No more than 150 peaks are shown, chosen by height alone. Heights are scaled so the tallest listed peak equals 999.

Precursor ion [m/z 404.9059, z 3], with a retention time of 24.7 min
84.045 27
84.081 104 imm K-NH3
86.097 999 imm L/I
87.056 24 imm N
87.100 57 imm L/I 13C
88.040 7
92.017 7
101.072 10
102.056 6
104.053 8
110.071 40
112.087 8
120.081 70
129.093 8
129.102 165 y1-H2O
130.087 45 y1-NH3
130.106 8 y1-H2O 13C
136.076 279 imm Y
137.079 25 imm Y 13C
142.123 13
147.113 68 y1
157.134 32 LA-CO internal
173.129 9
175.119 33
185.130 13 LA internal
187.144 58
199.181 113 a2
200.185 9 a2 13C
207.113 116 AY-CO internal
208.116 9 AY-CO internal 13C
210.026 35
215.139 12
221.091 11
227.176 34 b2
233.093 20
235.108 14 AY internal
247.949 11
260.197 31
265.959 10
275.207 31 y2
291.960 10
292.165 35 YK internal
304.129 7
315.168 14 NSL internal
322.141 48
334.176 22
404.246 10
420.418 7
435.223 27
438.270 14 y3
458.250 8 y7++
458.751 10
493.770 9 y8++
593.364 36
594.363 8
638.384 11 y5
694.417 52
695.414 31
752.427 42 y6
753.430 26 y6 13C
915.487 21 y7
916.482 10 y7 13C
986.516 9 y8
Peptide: LLAYNSLYKK
Confidence: 99%
Could also be: nothing close
Mods: none
Formula: C58H93N13O15
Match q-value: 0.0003
Taxon: Mus musculus

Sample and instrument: Sample origin: Mus musculus. Recorded for this sample: strain: GAN-KP gastric cancer cells; material: extracellular vesicles from conditioned medium. The protease here was trypsin. Spectra from Q Exactive.